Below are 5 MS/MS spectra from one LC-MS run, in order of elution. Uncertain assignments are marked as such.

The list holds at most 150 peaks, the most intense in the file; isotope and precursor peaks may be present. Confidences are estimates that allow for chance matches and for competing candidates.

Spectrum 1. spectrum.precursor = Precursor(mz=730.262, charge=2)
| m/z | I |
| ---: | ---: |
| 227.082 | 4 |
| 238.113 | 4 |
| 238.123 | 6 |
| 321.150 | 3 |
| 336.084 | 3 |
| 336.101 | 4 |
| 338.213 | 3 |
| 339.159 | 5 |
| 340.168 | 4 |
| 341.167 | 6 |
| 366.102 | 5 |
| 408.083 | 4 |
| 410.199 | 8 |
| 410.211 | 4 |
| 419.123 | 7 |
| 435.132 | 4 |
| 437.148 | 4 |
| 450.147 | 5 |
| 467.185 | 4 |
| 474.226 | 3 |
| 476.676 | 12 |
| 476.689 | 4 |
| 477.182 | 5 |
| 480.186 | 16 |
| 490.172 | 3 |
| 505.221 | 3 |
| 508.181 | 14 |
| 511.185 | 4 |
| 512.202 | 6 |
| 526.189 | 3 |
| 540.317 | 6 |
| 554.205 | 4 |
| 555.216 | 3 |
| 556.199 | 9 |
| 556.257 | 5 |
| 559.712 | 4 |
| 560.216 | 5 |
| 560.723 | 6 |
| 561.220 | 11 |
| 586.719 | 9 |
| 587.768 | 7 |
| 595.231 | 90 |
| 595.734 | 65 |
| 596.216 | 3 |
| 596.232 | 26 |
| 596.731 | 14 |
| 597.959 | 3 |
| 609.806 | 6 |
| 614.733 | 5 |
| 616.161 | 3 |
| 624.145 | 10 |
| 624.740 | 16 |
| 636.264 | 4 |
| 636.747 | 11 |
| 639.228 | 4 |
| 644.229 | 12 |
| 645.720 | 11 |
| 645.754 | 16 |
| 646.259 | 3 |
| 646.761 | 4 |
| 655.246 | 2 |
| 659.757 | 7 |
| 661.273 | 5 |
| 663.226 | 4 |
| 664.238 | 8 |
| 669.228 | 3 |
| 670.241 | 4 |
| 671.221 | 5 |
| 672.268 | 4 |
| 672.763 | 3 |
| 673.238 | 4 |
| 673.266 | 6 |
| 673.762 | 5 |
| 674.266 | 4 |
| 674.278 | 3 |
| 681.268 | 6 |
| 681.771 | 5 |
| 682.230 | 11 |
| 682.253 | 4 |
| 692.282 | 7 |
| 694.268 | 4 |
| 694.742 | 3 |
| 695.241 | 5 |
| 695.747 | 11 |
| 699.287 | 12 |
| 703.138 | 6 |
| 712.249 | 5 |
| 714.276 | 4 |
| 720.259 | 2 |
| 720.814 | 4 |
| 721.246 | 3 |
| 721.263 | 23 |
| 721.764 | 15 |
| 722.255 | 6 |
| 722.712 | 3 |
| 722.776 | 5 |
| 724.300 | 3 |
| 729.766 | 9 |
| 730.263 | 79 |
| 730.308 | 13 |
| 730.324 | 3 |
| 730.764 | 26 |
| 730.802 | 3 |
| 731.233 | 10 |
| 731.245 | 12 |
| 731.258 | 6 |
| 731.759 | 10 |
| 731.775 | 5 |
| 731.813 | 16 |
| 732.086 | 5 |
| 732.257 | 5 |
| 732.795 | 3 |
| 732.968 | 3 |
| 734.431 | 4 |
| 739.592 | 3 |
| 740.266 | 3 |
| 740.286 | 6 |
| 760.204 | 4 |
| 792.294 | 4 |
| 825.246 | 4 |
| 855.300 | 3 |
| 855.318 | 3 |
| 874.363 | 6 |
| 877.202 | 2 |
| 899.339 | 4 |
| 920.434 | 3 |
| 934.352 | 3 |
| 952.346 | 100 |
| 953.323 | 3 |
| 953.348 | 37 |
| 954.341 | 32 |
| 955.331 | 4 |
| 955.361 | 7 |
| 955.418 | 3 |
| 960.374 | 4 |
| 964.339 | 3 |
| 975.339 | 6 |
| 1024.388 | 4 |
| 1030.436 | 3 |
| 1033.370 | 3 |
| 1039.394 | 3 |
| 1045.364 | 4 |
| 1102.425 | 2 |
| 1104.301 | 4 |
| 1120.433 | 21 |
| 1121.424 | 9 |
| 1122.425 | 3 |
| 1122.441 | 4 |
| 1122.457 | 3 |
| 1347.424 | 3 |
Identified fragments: 554.205 -> y4 | 669.228 -> y5 | 740.266 -> y6 | 855.300 -> y7 | 952.346 -> y8 | 476.676 -> y8 2+ | 512.202 -> y9 2+ | 1120.433 -> y10 | 560.723 -> y10 2+ | 644.229 -> y11 2+ | 694.742 -> y12 2+ | 437.148 -> b4 | 508.181 -> b5 | 720.259 -> b7 | 450.147 -> y3-NH3 | 722.255 -> y6-H2O | 934.352 -> y8-H2O | 1102.425 -> y10-H2O | 595.231 -> y11-H3PO4 2+ | 645.754 -> y12-H3PO4 2+ | 339.159 -> b4-H3PO4 | 410.199 -> b5-H3PO4 | 490.172 -> b5-H2O | 975.339 -> b10-H2O | 480.186 -> a5 | 681.268 -> p-H3PO4 2+ | 721.263 -> p-H2O 2+ | 730.263 -> p 2+ | 477.182 -> y8 2+ isotope | 595.734 -> y11-H3PO4 2+ isotope | 596.232 -> y11-H3PO4 2+ 2nd isotope | 596.731 -> y11-H3PO4 2+ 3rd isotope | 646.259 -> y12-H3PO4 2+ isotope | 646.761 -> y12-H3PO4 2+ 2nd isotope | 681.771 -> p-H3PO4 2+ isotope | 695.241 -> y12 2+ isotope | 721.764 -> p-H2O 2+ isotope | 730.764 -> p 2+ isotope | 953.348 -> y8 isotope
Sequence: ATS[+79.9663]PAPDADSC[+57.0215]C[+57.0215]K
Confidence: 99%
Mods: phosphorylation on S3, carbamidomethylation on C11 and carbamidomethylation on C12
Organism: Homo sapiens
Order not fixed by the main ion series: S10-K13

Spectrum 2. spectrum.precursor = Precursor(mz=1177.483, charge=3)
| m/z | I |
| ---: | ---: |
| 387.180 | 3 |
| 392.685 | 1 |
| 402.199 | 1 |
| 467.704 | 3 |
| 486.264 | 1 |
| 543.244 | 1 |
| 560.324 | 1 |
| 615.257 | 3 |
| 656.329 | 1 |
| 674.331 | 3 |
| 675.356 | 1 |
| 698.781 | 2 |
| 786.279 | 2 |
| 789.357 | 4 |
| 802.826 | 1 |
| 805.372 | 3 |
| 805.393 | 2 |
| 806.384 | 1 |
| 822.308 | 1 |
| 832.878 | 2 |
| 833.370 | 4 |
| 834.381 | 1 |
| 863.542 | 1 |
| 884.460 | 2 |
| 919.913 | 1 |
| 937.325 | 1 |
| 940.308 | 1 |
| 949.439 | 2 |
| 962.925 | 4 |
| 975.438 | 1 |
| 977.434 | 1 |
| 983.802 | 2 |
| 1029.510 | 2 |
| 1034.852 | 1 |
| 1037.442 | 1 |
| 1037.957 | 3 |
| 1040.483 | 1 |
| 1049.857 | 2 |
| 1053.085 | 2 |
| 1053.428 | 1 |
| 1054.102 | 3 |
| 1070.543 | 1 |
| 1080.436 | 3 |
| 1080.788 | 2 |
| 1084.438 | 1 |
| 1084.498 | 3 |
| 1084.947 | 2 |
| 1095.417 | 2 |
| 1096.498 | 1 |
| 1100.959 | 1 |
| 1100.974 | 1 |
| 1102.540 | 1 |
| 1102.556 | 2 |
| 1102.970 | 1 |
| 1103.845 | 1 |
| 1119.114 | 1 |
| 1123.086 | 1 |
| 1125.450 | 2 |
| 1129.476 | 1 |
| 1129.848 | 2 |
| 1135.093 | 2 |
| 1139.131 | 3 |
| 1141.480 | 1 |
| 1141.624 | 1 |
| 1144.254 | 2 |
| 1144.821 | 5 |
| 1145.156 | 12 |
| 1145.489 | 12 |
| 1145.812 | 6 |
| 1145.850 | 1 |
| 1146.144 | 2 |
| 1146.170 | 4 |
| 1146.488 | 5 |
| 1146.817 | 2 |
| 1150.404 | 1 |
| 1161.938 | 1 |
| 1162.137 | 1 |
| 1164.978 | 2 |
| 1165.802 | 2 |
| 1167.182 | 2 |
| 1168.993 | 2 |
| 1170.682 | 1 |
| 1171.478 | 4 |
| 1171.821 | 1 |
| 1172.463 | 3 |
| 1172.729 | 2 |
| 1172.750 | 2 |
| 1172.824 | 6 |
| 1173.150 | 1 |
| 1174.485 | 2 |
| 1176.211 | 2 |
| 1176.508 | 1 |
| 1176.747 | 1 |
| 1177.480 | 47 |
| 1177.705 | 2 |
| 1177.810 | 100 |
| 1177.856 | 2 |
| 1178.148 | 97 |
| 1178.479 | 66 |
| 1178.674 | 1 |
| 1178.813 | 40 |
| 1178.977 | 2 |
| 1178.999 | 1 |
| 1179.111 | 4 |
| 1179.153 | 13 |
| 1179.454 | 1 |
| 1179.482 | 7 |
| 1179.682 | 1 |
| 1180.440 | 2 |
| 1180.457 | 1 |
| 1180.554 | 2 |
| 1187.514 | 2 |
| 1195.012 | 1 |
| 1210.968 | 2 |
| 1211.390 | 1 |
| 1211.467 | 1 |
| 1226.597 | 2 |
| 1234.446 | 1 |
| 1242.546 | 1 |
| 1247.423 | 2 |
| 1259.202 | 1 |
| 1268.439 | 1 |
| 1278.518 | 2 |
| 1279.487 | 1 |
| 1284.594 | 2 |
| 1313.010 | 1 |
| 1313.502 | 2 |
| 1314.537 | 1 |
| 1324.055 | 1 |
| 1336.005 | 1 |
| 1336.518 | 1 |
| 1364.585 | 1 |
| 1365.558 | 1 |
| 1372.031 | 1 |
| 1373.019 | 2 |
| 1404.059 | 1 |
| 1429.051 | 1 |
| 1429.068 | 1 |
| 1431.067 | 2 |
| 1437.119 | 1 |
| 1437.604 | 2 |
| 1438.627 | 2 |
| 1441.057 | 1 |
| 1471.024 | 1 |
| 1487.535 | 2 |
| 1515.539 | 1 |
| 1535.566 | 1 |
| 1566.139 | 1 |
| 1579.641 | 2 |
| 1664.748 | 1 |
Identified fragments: 805.372 -> y8 | 1278.518 -> y23 2+ | 1336.005 -> y24 2+ | 1429.051 -> y26 2+ | 674.331 -> b7 | 789.357 -> b8 | 975.438 -> b10 | 1161.938 -> y21-NH3 2+ | 543.244 -> b6-H2O | 656.329 -> b7-H2O | 1314.537 -> b25-H3PO4 2+ | 1144.821 -> p-H3PO4 3+ | 1171.478 -> p-H2O 3+ | 1177.480 -> p 3+ | 1145.156 -> p-H3PO4 3+ isotope | 1145.489 -> p-H3PO4 3+ 2nd isotope | 1171.821 -> p-H2O 3+ isotope | 1177.810 -> p 3+ isotope | 1178.148 -> p 3+ 2nd isotope | 1178.479 -> p 3+ 3rd isotope | 1336.518 -> y24 2+ isotope
Sequence: SSSLDALDADSEGEGHSEPSHIC[+57.0215]YT[+79.9663]PGSQSSSR
Confidence: 45%
Runners-up: SSSLDALDADSEGEGHSEPS[+79.9663]HIC[+57.0215]YTPGSQSSSR [10%]

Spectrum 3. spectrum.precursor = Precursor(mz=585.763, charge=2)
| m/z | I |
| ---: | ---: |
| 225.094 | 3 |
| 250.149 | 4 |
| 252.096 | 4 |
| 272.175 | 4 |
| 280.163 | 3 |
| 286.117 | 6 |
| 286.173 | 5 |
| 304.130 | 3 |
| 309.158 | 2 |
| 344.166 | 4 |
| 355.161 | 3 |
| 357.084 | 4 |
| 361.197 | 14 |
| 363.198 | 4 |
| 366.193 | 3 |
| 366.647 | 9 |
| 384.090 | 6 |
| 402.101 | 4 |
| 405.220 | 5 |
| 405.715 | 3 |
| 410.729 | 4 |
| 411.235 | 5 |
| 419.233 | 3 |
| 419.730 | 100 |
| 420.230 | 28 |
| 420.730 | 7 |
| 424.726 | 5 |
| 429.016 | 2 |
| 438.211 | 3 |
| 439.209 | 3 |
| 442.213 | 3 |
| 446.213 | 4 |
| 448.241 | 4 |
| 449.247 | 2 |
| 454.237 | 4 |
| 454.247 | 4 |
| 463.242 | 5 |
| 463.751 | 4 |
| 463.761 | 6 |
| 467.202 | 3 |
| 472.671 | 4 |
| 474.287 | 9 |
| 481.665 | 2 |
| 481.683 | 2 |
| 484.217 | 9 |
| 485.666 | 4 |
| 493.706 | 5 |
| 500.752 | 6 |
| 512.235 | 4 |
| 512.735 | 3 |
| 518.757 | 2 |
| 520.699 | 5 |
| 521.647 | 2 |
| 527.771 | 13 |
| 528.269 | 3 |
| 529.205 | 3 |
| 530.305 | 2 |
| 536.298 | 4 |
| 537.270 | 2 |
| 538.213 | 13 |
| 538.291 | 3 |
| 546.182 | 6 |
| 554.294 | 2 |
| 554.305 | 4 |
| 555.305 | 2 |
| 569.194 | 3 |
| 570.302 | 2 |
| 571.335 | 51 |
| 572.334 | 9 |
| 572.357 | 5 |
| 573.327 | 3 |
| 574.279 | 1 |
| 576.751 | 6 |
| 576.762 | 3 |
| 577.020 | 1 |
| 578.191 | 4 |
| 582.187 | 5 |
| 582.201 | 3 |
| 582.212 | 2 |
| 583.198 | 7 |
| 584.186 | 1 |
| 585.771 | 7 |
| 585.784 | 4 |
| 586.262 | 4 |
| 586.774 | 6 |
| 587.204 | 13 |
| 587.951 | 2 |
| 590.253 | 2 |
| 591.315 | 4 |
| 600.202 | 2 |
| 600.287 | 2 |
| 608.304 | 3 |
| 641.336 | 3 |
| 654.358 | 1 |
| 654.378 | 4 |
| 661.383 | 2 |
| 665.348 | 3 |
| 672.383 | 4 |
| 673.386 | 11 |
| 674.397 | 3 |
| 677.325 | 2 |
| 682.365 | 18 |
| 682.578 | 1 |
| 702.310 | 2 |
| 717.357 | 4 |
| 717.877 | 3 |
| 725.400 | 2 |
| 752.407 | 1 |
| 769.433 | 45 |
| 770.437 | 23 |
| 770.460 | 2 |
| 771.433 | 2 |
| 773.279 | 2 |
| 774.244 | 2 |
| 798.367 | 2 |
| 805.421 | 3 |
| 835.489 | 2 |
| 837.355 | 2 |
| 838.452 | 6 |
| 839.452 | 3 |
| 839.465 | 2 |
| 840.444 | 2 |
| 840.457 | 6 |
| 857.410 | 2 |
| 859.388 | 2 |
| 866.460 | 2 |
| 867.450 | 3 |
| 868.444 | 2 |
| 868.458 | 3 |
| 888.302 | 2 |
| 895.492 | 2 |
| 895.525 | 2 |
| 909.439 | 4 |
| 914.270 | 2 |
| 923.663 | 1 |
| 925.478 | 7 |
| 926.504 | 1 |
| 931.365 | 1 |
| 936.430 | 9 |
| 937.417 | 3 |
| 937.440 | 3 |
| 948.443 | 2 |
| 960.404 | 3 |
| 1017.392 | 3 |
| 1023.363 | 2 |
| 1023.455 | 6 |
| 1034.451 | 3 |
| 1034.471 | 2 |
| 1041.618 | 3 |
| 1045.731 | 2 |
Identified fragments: 361.197 -> y2 | 474.287 -> y3 | 571.335 -> y4 | 286.173 -> y4 2+ | 672.383 -> y5 | 769.433 -> y6 | 936.430 -> y7 | 1023.455 -> y8 | 512.235 -> y8 2+ | 402.101 -> b3 | 600.202 -> b5 | 344.166 -> y2-NH3 | 554.305 -> y4-NH3 | 654.378 -> y5-H2O | 752.407 -> y6-NH3 | 838.452 -> y7-H3PO4 | 419.730 -> y7-H3PO4 2+ | 925.478 -> y8-H3PO4 | 463.242 -> y8-H3PO4 2+ | 304.130 -> b3-H3PO4 | 384.090 -> b3-H2O | 582.201 -> b5-H2O | 576.762 -> p-H2O 2+ | 585.771 -> p 2+ | 420.230 -> y7-H3PO4 2+ isotope | 420.730 -> y7-H3PO4 2+ 2nd isotope | 512.735 -> y8 2+ isotope | 555.305 -> y4-NH3 isotope | 572.334 -> y4 isotope | 770.437 -> y6 isotope | 839.452 -> y7-H3PO4 isotope | 937.440 -> y7 isotope
Sequence: FSS[+79.9663]PTPLWR
Confidence: 99%
Mods: phosphorylation on S3
Organism: Homo sapiens
Order not fixed by the main ion series: W8-R9

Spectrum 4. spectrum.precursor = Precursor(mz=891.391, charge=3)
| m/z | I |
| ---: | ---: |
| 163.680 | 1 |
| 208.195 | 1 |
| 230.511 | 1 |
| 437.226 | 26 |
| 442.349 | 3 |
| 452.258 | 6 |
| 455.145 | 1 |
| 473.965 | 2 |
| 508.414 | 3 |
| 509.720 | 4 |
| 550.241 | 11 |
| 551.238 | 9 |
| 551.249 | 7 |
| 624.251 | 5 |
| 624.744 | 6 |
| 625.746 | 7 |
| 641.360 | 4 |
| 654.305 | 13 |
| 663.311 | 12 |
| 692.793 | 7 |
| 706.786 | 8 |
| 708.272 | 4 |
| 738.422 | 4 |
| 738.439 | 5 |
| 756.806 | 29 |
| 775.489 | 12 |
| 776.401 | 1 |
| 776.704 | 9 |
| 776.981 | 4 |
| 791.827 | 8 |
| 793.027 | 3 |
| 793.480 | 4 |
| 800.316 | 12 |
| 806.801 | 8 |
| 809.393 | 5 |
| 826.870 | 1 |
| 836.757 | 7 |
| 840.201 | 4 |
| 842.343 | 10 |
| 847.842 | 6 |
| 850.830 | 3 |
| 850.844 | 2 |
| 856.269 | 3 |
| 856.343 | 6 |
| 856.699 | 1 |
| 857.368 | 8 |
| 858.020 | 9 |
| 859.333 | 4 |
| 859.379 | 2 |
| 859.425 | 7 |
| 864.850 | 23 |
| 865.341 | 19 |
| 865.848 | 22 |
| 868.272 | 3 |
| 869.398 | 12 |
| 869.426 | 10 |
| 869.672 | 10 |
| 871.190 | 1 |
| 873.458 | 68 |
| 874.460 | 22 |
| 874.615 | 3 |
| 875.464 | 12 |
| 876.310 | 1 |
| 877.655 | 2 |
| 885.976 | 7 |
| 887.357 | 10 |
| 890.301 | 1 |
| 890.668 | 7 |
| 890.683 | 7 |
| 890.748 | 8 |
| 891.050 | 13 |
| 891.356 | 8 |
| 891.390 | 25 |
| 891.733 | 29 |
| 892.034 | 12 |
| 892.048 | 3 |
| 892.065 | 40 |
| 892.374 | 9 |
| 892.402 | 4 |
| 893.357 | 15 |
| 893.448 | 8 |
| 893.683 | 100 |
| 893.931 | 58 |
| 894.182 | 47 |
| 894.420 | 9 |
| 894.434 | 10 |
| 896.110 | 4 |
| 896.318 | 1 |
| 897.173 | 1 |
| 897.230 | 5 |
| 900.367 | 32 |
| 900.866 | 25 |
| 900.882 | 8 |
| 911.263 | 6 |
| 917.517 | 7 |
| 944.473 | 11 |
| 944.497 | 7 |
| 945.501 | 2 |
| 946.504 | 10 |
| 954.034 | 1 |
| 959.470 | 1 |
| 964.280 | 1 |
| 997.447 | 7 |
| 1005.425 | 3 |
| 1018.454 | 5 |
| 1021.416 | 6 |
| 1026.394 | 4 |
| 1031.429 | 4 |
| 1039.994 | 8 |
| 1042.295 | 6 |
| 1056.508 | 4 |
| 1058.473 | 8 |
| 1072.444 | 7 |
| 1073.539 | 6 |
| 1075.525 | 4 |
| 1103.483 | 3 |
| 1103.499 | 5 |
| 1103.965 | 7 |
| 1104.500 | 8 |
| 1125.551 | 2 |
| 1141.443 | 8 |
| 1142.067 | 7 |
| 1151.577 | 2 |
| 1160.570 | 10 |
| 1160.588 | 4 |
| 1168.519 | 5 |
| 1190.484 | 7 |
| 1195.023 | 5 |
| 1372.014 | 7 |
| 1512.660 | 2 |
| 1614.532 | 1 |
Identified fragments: 550.241 -> y4 | 663.311 -> y5 | 776.401 -> y6 | 873.458 -> y7 | 437.226 -> y7 2+ | 944.497 -> y8 | 1073.539 -> y9 | 1160.570 -> y10 | 826.870 -> y14 2+ | 1058.473 -> y18 2+ | 756.806 -> b13 2+ | 800.316 -> b14 2+ | 864.850 -> b15 2+ | 900.367 -> b16 2+ | 1005.425 -> b18 2+ | 452.258 -> y4-H3PO4 | 775.489 -> y7-H3PO4 | 1056.508 -> y9-NH3 | 624.251 -> b11-NH3 2+ | 791.827 -> b14-NH3 2+ | 856.343 -> b15-NH3 2+ | 1103.499 -> b20-H3PO4 2+ | 551.249 -> y4 isotope | 874.460 -> y7 isotope | 875.464 -> y7 2nd isotope | 900.866 -> b16 2+ isotope | 945.501 -> y8 isotope
Sequence: GREDVSNFDDEFTSEAPILT[+79.9663]PPR
Confidence: 90%
Mods: phosphorylation on T20
Organism: Homo sapiens
Order not fixed by the main ion series: G1-V5, S6-D9, D10-T13, T20-R23

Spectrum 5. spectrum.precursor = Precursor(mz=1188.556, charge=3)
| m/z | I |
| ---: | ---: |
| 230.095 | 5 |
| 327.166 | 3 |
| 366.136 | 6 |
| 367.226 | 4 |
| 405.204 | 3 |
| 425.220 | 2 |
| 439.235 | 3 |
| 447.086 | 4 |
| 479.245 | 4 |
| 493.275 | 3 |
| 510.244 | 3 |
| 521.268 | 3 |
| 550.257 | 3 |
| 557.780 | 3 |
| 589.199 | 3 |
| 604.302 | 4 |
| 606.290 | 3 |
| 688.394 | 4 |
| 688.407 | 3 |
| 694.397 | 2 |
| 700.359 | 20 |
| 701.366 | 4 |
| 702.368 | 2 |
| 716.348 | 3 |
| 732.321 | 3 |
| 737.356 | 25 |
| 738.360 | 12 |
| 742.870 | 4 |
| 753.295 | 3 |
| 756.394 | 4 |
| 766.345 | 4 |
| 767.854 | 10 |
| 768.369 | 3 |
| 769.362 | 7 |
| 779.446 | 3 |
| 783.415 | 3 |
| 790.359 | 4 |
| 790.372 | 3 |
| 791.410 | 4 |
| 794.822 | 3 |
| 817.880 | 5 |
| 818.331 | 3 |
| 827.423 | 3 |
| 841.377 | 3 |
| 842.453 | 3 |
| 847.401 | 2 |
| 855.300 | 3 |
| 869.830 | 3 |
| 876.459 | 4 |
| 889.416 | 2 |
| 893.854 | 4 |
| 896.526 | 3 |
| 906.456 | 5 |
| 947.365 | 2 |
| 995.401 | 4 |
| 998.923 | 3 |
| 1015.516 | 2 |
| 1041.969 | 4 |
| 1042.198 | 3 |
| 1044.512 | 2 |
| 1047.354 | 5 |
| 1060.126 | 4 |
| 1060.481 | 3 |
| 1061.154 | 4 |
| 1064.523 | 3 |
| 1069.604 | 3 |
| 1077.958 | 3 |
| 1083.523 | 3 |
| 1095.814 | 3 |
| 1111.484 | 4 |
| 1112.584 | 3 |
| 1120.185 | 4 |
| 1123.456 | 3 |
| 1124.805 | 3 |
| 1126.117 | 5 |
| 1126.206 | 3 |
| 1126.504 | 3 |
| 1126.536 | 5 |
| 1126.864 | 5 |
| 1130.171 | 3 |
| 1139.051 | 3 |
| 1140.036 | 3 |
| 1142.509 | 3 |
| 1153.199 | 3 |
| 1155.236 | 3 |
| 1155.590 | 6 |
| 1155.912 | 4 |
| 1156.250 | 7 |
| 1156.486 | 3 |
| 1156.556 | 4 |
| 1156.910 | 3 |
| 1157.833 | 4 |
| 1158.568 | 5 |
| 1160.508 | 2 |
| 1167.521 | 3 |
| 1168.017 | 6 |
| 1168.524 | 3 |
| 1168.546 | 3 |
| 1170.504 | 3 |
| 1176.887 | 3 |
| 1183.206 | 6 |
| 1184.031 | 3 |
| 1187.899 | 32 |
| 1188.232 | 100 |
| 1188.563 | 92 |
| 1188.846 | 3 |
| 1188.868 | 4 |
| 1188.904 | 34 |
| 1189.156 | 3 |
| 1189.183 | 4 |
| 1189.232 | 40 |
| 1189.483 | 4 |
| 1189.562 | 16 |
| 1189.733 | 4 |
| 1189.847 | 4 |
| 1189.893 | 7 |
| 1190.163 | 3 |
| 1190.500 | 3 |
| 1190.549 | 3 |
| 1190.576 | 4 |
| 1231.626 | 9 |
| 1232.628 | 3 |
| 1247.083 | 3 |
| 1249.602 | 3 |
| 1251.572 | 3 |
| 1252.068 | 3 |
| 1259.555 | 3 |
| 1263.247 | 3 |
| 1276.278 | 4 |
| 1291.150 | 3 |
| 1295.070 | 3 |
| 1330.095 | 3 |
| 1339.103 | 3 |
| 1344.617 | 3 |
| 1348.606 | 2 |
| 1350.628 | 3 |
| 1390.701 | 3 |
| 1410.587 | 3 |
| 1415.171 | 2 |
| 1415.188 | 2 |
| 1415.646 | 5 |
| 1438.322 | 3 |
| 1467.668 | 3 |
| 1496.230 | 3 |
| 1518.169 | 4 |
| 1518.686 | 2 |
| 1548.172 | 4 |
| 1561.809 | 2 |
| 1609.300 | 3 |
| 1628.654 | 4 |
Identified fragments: 405.204 -> y3 | 700.359 -> y6 | 767.854 -> y14 2+ | 841.377 -> y15 2+ | 1330.095 -> y26 2+ | 737.356 -> b8 | 1231.626 -> b14 | 701.366 -> y6 isotope | 702.368 -> y6 2nd isotope | 738.360 -> b8 isotope | 1232.628 -> b14 isotope
Sequence: GAM[+15.9949]PPAPVPAGTPAPPGPATMM[+15.9949]PDGT[+79.9663]LGLTPPTTER
Confidence: 30%
Runners-up: GAM[+15.9949]PPAPVPAGTPAPPGPATMM[+15.9949]PDGTLGLT[+79.9663]PPTTER [25%]; GAM[+15.9949]PPAPVPAGTPAPPGPATM[+15.9949]MPDGTLGLT[+79.9663]PPTTER [5%]

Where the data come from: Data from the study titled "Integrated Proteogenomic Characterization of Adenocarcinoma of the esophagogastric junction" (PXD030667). Derived from Homo sapiens. The proteins underwent trypsin digestion. Instrument | autoflex.